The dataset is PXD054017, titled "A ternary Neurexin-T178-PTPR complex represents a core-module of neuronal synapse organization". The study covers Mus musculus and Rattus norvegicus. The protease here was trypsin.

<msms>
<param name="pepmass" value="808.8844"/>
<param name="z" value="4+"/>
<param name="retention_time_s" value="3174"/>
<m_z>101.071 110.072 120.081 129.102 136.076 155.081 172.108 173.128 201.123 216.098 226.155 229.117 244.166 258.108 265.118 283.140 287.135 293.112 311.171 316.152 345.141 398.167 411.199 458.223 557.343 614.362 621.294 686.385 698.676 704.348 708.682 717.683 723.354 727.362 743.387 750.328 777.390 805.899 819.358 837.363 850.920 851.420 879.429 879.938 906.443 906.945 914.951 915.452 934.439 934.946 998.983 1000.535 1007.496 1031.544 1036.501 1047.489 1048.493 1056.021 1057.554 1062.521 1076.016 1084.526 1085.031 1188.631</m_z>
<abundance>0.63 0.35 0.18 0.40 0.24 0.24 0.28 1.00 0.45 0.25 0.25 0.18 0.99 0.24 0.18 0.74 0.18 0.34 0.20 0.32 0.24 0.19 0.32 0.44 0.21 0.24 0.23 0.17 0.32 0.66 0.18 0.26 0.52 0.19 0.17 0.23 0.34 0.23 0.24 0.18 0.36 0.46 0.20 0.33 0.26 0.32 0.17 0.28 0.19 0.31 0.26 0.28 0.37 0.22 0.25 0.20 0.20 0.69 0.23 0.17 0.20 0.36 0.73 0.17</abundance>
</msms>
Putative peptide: LSQEYESID[Carbamidomethyl]PGQQFTWEHSNLEANKPK
Match probability: 60%
Next best: LSQEYESIDPGQQFTWEH[Carbamidomethyl]SNLEANKPK, 5%
Marked peaks for the first candidate:
ion	m/z
a2	173.128
y2	244.166
int PGQ	283.140
y18^2+	1056.021
y18^3+	704.348
Imm-Q	101.071
y14^2+ M+1	851.420
b2	201.123
b4	458.223
y1-H2O	129.102
y17^2+	1007.496
y14^2+	850.920
Imm-H	110.072
int EY	293.112
y13^2+	777.390
y15-NH3^2+ M+1	906.945
int PGQQ	411.199
y15^2+ M+1	915.452
y9	1000.535
y15-NH3^2+	906.443
y17-NH3^2+	998.983
int SQ	216.098
y2-H2O	226.155
b7-H2O	819.358
int SQE	345.141
Imm-Y	136.076
int PG	155.081
int QE	258.108
b5	621.294
b6	750.328
y5	557.343
y18-NH3^2+	1047.489
b3-H2O	311.171
int EY-CO	265.118
Imm-F	120.081
b7	837.363
y15^2+	914.951
y6	686.385